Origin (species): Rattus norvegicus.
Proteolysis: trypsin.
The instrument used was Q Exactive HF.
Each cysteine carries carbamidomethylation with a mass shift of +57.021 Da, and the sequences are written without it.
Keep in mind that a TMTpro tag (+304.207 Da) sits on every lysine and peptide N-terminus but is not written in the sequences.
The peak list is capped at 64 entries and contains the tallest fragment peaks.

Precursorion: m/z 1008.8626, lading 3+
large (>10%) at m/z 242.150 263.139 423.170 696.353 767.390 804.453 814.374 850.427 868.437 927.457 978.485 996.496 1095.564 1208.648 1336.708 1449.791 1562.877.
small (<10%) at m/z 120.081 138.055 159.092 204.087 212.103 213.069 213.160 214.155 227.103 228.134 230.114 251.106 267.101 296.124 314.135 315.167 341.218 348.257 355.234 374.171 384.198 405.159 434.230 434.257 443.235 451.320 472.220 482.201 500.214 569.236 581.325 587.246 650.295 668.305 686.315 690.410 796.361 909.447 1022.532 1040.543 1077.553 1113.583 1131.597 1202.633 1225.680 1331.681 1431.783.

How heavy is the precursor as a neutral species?
3023.566 Da, from (m/z − 1.00728) × 3.

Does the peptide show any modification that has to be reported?
No, none.

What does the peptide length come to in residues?
It has 23 residues.

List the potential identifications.
EFDATQVLQLLPDTWSVQLLCPF
Confidence: 0.99

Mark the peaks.
120.081 = imm(F), 159.092 = imm(W), 212.103 = internal-TQ-18, 213.160 = internal-VL, 214.155 = internal-LQ-28, 228.134 = internal-QV, 230.114 = internal-TQ, 242.150 = internal-LQ, 263.139 = y2, 296.124 = internal-PDT-18, 314.135 = internal-PDT, 315.167 = internal-SVQ, 341.218 = internal-QVL, 355.234 = internal-LQL, 405.159 = y3-18, 423.170 = y3, 434.257 = b1, 500.214 = internal-PDTW, 581.325 = b2, 587.246 = internal-PDTWS, 686.315 = internal-PDTWSV, 696.353 = b3, 767.390 = b4, 850.427 = b5-18, 868.437 = b5, 978.485 = b6-18, 996.496 = b6, 1077.553 = b7-18, 1095.564 = b7, 1208.648 = b8, 1336.708 = b9, 1431.783 = b10-18, 1449.791 = b10, 1562.877 = b11

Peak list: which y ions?
y2 and y3.

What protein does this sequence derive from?
Transforming growth factor, beta receptor associated protein 1 (Tgfbrap1, A0A0G2JV19), residues 809 to 831.

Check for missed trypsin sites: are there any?
Missed sites: 0.

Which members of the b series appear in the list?
b1, b2, b3, b4, b5, b6, b7, b8, b9, b10 and b11.